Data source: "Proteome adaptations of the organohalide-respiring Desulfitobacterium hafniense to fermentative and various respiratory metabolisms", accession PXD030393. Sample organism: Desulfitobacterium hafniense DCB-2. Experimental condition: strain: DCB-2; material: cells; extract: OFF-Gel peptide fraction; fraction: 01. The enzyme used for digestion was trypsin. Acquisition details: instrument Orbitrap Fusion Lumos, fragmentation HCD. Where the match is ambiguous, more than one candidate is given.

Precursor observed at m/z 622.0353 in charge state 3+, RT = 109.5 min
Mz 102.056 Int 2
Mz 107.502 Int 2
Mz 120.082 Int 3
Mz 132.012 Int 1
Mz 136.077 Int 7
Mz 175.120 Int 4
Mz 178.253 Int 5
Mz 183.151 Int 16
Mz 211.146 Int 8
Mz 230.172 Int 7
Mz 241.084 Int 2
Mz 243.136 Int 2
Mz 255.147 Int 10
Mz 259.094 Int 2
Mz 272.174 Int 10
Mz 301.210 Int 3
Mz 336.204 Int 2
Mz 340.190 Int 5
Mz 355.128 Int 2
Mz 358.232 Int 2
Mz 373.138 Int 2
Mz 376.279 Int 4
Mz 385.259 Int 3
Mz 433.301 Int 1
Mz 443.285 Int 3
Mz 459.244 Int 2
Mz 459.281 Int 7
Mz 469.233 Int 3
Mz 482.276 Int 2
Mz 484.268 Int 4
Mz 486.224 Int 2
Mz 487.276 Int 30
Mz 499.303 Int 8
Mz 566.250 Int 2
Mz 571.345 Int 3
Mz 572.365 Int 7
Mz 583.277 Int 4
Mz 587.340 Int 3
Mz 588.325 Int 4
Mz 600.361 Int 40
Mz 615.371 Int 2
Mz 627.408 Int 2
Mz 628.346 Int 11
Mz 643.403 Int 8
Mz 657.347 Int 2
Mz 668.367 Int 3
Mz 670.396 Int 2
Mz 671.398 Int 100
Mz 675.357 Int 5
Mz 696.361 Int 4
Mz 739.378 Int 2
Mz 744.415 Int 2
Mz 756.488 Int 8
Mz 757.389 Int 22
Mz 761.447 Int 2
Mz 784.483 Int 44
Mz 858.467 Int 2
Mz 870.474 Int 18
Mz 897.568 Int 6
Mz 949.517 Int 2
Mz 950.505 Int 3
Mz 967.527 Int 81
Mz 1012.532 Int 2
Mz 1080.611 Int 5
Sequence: [TMT6plex]-AGEIAIIPLEENLPR (prob. 0.99)
Molecular formula: C81[13C]4H143N20[15N]O25; Calculated mass: 1863.0669 Da; Mass error: +9.2 ppm; Intensity explained: 88%; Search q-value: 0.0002; Source protein: Transcriptional regulator, LysR family (Dhaf_1148, B8G0Z2); Protein's organism: Desulfitobacterium hafniense; Observed mass: 1863.084 Da; Order taken from the database: none
Labelled peaks: 102.06 = Imm-E, 175.12 = y_1, 183.15 = internal-IP-CO, 211.15 = internal-IP, 230.17 = intact tag, 241.08 = internal-EE-H2O, 243.14 = internal-EI, 255.15 = y_2-NH3, 259.09 = internal-EE, 272.17 = y_2, 301.21 = b_1, 340.19 = internal-PLE, 355.13 = internal-EEN-H2O, 358.23 = b_2, 373.14 = internal-EEN, 385.26 = y_3, 459.28 = a_3, 469.23 = internal-PLEE, 482.28 = y_4-NH3, 484.27 = y_8 2+, 486.22 = internal-LEEN, 487.28 = b_3, 499.30 = y_4, 572.37 = a_4, 583.28 = internal-PLEEN, 600.36 = b_4, 628.35 = y_5, 643.40 = a_5, 671.40 = b_5, 696.36 = internal-PLEENL, 739.38 = y_6-H2O, 756.49 = a_6, 757.39 = y_6, 784.48 = b_6, 870.47 = y_7, 897.57 = b_7, 949.52 = y_8-H2O, 950.51 = y_8-NH3, 967.53 = y_8, 1080.61 = y_9